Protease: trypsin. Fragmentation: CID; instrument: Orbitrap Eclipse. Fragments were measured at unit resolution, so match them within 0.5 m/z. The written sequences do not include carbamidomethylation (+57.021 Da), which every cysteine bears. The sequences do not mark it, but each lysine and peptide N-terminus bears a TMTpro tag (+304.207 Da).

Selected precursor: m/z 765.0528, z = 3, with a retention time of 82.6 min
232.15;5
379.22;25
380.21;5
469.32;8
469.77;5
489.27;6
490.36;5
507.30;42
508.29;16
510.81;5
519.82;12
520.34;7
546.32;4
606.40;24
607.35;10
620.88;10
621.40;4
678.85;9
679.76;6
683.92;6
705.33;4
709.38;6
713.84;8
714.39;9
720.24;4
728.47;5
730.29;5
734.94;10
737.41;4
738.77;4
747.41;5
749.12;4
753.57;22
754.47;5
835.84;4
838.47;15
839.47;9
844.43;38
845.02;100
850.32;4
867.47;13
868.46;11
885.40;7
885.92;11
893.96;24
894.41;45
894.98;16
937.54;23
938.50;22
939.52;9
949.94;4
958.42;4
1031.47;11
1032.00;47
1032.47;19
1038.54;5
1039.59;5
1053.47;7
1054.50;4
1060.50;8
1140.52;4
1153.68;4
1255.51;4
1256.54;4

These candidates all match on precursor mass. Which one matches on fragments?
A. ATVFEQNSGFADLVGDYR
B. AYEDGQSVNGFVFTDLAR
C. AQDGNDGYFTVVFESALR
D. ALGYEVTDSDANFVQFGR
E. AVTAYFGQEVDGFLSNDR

Selected: D, ALGYEVTDSDANFVQFGR.

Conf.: secure
Matched peaks: 232.15: y2+ | 379.22: y3+ | 507.30: y4+ | 606.40: y5+ | 753.57: y6+ | 867.47: y7+ | 938.50: y8+ | 1053.47: y9+ | 1140.52: y10+ | 1255.51: y11+ | 728.47: y13++ | 546.32: b3+ | 709.38: b4+ | 838.47: b5+ | 937.54: b6+ | 1038.54: b7+ | 519.82: b7++ | 1153.68: b8+ | 620.88: b9++ | 713.84: b11++ | 844.43: b13++ | 1032.00: b16++ | 1060.50: b17++ | 893.96: b14++ or y16-H2O++ | 380.21: y3+ M+1 | 508.29: y4+ M+1 | 607.35: y5+ M+1 | 754.47: y6+ M+1 | 839.47: b5+ M+1 | 939.52: y8+ M+1 | 1054.50: y9+ M+1 | 1256.54: y11+ M+1